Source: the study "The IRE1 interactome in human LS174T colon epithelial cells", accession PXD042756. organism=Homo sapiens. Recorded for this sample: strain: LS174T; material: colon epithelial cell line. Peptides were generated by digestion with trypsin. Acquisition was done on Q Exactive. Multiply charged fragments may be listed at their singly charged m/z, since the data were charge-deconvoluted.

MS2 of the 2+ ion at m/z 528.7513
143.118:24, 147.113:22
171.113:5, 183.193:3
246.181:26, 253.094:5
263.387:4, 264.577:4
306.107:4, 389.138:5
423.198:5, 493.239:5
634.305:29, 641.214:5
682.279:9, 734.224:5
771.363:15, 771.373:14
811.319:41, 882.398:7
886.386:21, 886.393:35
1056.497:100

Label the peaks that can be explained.
143.12 a2
147.11 y1
171.11 b2
246.18 y2
253.09 int DH
423.20 b4
493.24 y9^2+
634.31 y6
682.28 b7
771.36 y7
811.32 b8
886.39 y8
1056.50 prec

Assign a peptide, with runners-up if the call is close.
1) AVDHGSDEVK, firm